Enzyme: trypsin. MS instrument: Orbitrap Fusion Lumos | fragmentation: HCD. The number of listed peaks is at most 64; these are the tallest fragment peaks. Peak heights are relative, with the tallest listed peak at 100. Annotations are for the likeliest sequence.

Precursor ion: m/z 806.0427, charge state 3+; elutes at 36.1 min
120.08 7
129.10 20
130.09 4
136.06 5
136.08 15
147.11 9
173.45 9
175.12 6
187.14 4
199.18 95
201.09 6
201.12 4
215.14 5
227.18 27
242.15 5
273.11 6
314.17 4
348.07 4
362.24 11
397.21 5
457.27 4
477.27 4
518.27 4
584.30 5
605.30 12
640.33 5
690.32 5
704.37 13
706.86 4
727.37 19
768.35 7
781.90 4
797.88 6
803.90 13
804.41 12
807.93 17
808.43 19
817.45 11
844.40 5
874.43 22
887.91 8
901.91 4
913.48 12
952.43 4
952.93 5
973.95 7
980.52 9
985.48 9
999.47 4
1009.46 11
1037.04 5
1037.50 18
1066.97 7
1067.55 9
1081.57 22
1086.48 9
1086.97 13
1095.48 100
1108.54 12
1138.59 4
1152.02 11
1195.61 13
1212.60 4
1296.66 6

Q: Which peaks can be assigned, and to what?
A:
147.11  y1
362.24  y3
477.27  y4
640.33  y5
727.37  y6
874.43  y7
1037.50  y8
1108.54  y9
844.40  y13(2+)
901.91  y14(2+)
952.43  y15(2+)
1009.46  y16(2+)
1066.97  y17(2+)
1095.48  y18(2+)
1152.02  y19(2+)
768.35  y19(3+)
227.18  b2
690.32  b12(2+)
129.10  y1-18
130.09  y1-17
1086.48  y18-18(2+)
1086.97  y18-17(2+)
199.18  a2
120.08  immonium F
136.08  immonium Y
952.93  y15(2+) 13C

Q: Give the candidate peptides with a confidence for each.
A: IIGDNTDKYC[+57.0215]QAYFSYDSKK [99%]
Apparently also in the isolation window: EALTGASYIVSSGGAAR, 2+, precursor 805.41. Ions: y1 175.12, b2 201.09, b3 314.17, y6 518.27, y7 605.30, y8 704.37, y9 817.45, y10 980.52, y11 1067.55, y12 1138.59, y13 1195.61, y14 1296.66